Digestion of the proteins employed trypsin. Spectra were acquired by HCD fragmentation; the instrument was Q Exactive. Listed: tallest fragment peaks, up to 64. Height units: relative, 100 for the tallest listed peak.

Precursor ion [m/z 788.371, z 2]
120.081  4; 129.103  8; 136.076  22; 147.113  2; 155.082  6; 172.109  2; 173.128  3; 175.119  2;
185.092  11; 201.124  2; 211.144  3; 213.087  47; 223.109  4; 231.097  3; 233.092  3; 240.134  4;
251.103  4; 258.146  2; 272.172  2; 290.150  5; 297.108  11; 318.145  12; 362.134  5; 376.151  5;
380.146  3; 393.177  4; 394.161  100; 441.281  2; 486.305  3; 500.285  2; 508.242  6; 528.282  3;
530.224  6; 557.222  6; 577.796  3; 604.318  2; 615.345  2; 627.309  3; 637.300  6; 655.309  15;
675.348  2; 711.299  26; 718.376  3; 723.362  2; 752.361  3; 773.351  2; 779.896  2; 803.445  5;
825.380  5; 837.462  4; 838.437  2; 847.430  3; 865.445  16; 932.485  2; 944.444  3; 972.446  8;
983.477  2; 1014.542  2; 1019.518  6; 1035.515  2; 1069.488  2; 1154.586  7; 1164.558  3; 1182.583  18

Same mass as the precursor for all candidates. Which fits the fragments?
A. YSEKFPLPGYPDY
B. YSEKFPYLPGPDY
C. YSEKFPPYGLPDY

A. Per candidate, the matched b and y ions number 12 for A, 8 for B and 9 for C.

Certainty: high
Explained peaks: 120.081 = imm F, 136.076 = imm Y, 155.082 = internal-PG, 185.092 = internal-PD-CO, 211.144 = internal-PL, 213.087 = internal-PD, 223.109 = a2, 233.092 = b2-H2O, 240.134 = internal-EK-H2O, 251.103 = b2, 258.146 = internal-EK, 297.108 = y2, 318.145 = internal-PGY, 362.134 = b3-H2O, 376.151 = y3-H2O, 380.146 = b3, 394.161 = y3, 486.305 = internal-KFPL, 508.242 = b4, 528.282 = internal-PLPGY, 530.224 = internal-PGYPD, 557.222 = y4, 637.300 = b5-H2O, 655.309 = b5, 711.299 = y6, 752.361 = b6, 847.430 = b7-H2O, 865.445 = b7, 1019.518 = b9, 1154.586 = a10, 1182.583 = b10